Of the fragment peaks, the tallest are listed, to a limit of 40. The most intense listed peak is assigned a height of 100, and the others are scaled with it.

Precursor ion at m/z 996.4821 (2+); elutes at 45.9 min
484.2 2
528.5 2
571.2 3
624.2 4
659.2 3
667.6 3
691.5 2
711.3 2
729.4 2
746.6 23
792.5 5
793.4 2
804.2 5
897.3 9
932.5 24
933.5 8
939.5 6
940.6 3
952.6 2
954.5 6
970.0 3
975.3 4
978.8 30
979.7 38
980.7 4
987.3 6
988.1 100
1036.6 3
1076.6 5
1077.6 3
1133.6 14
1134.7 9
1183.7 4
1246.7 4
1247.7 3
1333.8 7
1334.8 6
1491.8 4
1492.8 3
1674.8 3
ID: QAGEDSASLGHFTYLNGPK (confidence 99%)
PTMs: none | Formula: C87H130N24O30 | Monoisotopic mass: 1990.9385 Da | Precursor error: +5.6 ppm | Bond coverage: 11 of 18 | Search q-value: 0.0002 | Protein: NAD-dependent dehydratase (BAE27_09125, A0A1E7Z4M6) | Protein positions: 149-167 | Taxon: Acidithiobacillus caldus | Neutral mass: 1990.950 Da | Residues whose order the peaks leave open: G3-D5, S6-A7, L15-K19
What each peak is:
484.2 2 b5-NH3
528.5 2 y5
571.2 3 b6-NH3
624.2 4 n/a
659.2 3 b7
667.6 3 y12 2+
691.5 2 y6
711.3 2 n/a
729.4 2 b8-NH3
746.6 23 y14 2+
792.5 5 y7
793.4 2 y7 M+1
804.2 5 n/a
897.3 9 y17 2+
932.5 24 y18 2+
933.5 8 n/a
939.5 6 y8
940.6 3 y8 M+1
952.6 2 n/a
954.5 6 n/a
970.0 3 n/a
975.3 4 n/a
978.8 30 n/a
979.7 38 n/a
980.7 4 n/a
987.3 6 n/a
988.1 100 n/a
1036.6 3 b11-NH3
1076.6 5 y9
1077.6 3 y9 M+1
1133.6 14 y10
1134.7 9 y10 M+1
1183.7 4 b12-NH3
1246.7 4 y11
1247.7 3 y11 M+1
1333.8 7 y12
1334.8 6 y12 M+1
1491.8 4 y14
1492.8 3 y14 M+1
1674.8 3 b16-NH3

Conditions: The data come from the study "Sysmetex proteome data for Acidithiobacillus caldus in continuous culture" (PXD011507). The sample was prepared from Acidithiobacillus caldus. The sample: strain: DSM 8584; genome: GCF_000175575.2; setting: axenic continuous culture, 38 °C; medium: Mackintosh basal salt medium with 5 mM potassium tetrathionate, pH 2.0. Digestion of the proteins employed trypsin. Tandem mass spectra were obtained on LTQ Orbitrap Elite by means of CID fragmentation. Fragment tolerance: 0.5 m/z.